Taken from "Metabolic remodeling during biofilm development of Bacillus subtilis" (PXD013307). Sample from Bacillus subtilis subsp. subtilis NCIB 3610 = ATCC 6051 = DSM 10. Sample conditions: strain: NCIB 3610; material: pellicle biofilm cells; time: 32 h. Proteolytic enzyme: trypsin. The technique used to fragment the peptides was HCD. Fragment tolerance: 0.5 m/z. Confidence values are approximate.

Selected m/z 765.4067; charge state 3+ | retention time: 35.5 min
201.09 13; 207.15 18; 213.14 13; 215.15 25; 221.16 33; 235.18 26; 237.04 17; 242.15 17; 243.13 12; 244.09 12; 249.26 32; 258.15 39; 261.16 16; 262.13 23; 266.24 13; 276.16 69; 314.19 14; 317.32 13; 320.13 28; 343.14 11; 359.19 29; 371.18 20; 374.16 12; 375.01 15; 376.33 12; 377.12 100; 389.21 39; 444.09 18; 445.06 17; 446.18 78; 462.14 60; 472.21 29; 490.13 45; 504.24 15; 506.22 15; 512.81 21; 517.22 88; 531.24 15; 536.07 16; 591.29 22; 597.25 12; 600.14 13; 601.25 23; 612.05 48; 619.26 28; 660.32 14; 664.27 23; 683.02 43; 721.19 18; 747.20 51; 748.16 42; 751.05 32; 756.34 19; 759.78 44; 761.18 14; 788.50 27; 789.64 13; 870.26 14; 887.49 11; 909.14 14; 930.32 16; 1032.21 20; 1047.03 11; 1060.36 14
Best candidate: TLMDTRPDILNHNIETVRR
How sure: almost certain
Other candidates: n/a
PTMs: none
Formula: C96H164N32O31S
Error: +0.9 ppm
Explained intensity: 14%
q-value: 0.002
Protein match: Lipoyl synthase (lipA, O32129)
Protein positions: 154-172
Organism: Bacillus subtilis
Interpreted peaks: {"b2": 215.15, "y4 2+": 266.24, "y2-NH3": 314.19, "y4": 531.24, "y15 3+": 612.05, "y5": 660.32, "y11 2+": 683.02, "precursor-H2O 3+": 759.78, "y7": 887.49, "b8": 930.32}